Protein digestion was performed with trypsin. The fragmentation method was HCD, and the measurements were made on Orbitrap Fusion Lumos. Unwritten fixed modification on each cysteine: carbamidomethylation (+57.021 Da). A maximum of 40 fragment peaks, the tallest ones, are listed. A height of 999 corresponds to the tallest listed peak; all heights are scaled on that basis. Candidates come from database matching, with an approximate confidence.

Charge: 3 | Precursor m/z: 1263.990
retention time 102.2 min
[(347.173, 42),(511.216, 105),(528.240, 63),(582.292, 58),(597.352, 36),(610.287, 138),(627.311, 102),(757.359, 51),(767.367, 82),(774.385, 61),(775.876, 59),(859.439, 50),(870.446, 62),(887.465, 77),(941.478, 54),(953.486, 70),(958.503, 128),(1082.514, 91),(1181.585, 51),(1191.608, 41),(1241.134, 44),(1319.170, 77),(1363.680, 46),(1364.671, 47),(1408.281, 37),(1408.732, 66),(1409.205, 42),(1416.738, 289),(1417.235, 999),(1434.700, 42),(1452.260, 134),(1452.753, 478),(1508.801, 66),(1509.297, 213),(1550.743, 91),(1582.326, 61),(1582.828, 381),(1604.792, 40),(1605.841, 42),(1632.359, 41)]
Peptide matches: {"VGAADNVFLAPVGVSAAMAMLSLGLAGDTHQEVHTALR": "high, 90%"}
Monoisotopic mass: 3788.9342 Da | Matched intensity: 40% | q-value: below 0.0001
Peak identities:
b6-NH3	511.216
b6	528.240
y5	597.352
b7-NH3	610.287
b7	627.311
b8-NH3	757.359
b8	774.385
y16++	859.439
b9-NH3	870.446
b9	887.465
b10-NH3	941.478
b10	958.503
y10	1191.608
y12	1363.680
y28++	1416.738
y13	1434.700
y29++	1452.260
y30++	1508.801
y30++ M+1	1509.297
y31++	1582.326
y15	1604.792